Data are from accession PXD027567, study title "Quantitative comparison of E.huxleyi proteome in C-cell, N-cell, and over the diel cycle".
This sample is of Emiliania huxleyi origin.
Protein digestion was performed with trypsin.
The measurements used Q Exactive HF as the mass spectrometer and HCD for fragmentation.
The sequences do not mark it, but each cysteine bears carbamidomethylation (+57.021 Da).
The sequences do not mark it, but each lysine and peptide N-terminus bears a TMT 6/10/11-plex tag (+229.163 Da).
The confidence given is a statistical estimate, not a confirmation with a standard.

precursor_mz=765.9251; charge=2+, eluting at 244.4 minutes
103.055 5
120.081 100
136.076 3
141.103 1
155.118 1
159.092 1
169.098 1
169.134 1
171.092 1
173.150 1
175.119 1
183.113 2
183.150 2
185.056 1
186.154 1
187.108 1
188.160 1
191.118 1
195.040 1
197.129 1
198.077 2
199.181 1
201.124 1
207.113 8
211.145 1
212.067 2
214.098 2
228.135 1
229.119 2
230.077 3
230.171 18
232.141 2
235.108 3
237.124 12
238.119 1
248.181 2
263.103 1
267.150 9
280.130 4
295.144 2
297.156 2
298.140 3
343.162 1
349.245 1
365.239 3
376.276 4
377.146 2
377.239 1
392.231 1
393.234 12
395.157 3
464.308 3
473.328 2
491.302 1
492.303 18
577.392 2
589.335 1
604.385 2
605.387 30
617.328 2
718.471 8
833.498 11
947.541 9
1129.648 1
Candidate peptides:
  YVLLDNISFFA	almost certain
Monoisotopic mass: 1529.8333 Da
Backbone bonds with an ion: 7 of 10
Protein match: Photosystem I reaction center subunit XI (psaL, Q4G3B5)
Protein's organism: Emiliania huxleyi
Termini: one end was not made by the enzyme
Fragment ions:
103.055 5 unknown
120.081 100 imm. F
136.076 3 imm. Y
141.103 1 unknown
155.118 1 unknown
159.092 1 unknown
169.098 1 unknown
169.134 1 unknown
171.092 1 unknown
173.150 1 unknown
175.119 1 unknown
183.113 2 IS-H2O internal
183.150 2 unknown
185.056 1 unknown
186.154 1 unknown
187.108 1 unknown
188.160 1 unknown
191.118 1 unknown
195.040 1 unknown
197.129 1 unknown
198.077 2 unknown
199.181 1 unknown
201.124 1 IS internal
207.113 8 SF-CO internal
211.145 1 unknown
212.067 2 unknown
214.098 2 unknown
228.135 1 NI internal
229.119 2 LD internal
230.077 3 DN internal
230.171 18 intact tag
232.141 2 unknown
235.108 3 SF internal
237.124 12 y2
238.119 1 unknown
248.181 2 unknown
263.103 1 unknown
267.150 9 FF-CO internal
280.130 4 unknown
295.144 2 FF internal
297.156 2 unknown
298.140 3 unknown
343.162 1 LDN internal
349.245 1 unknown
365.239 3 a1
376.276 4 unknown
377.146 2 unknown
377.239 1 unknown
392.231 1 unknown
393.234 12 b1
395.157 3 unknown
464.308 3 a2
473.328 2 unknown
491.302 1 unknown
492.303 18 b2
577.392 2 a3
589.335 1 unknown
604.385 2 unknown
605.387 30 b3
617.328 2 unknown
718.471 8 b4
833.498 11 b5
947.541 9 b6
1129.648 1 b8-H2O